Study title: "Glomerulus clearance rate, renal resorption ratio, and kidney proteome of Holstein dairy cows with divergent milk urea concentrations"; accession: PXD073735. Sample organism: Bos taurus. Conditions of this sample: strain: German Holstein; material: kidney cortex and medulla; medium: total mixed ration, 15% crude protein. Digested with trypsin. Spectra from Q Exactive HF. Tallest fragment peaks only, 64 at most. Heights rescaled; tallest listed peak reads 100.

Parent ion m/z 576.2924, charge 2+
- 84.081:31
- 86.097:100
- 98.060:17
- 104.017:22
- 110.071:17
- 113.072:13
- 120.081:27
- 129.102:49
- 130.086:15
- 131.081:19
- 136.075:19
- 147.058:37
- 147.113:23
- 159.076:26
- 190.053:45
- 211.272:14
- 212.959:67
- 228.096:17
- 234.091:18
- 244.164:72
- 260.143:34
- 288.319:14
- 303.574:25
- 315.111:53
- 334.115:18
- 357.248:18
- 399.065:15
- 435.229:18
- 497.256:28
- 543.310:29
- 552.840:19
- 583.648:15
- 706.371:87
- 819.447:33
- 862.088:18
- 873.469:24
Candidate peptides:
1. ASC[+71.0371]LYGQ[+0.9840]LPK | 0.98
Calculated monoisotopic mass: 1150.5692 Da
Bond coverage: 7 of 9
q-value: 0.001
Precursor neutral mass: 1150.570 Da
Order taken from the database: A1-S2, G6-Q7
Explained peaks: y1 = 147.113, y2 = 244.164, y3 = 357.248, y5 = 543.310, y6 = 706.371, y7 = 819.447, y8^2 = 497.256, b2 = 159.076, y1-H2O = 129.102, y1-NH3 = 130.086, b3-H2O = 315.111, a2 = 131.081, imm K-NH3 = 84.081, imm L/I = 86.097, imm Y = 136.075